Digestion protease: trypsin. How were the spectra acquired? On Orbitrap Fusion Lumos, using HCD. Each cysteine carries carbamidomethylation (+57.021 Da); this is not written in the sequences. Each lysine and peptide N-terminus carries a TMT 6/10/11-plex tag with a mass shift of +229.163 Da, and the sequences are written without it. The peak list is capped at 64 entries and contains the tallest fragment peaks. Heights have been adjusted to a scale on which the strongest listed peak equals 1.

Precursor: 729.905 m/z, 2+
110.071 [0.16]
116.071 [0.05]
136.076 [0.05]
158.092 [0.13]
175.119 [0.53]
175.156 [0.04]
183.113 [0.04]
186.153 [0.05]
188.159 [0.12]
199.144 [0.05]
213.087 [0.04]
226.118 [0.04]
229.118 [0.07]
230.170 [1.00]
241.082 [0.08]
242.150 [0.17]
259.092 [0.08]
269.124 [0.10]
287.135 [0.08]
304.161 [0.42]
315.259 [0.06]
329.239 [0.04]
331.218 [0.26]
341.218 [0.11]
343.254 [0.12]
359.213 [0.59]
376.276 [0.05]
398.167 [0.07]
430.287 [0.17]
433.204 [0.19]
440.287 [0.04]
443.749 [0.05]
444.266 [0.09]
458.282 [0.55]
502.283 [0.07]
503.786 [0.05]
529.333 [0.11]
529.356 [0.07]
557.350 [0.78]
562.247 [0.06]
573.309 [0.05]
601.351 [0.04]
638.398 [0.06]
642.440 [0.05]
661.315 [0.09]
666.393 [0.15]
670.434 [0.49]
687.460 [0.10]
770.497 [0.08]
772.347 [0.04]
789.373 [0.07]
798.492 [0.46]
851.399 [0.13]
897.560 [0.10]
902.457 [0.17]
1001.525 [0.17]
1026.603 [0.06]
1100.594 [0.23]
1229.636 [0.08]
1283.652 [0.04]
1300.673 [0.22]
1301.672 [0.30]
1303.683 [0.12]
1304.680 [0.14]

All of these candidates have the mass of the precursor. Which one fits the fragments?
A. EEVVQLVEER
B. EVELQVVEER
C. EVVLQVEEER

Chosen: C (EVVLQVEEER). The number of matched b and y ions is 6 for A, 8 for B and 16 for C.

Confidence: high, 99%
Peak annotations: 175.119 [y1 +R] | 304.161 [y2 +E] | 433.204 [y3 +E] | 562.247 [y4 +E] | 661.315 [y5 +V] | 789.373 [y6 +Q] | 902.457 [y7 +L] | 1001.525 [y8 +V] | 1100.594 [y9 +V] | 359.213 [b1 +E] | 458.282 [b2 +V] | 557.350 [b3 +V] | 670.434 [b4 +L] | 798.492 [b5 +Q] | 897.560 [b6 +V] | 1026.603 [b7 +E] | 158.092 [y1-NH3] | 287.135 [y2-NH3] | 772.347 [y6-NH3] | 331.218 [a1] | 430.287 [a2] | 529.356 [a3] | 642.440 [a4] | 770.497 [a5] | 199.144 [internal VV] | 229.118 [internal VE] | 241.082 [internal EE-H2O] | 242.150 [internal LQ] | 259.092 [internal EE] | 341.218 [internal VLQ] | 440.287 [internal VVLQ] | 230.170 [cleaved tag]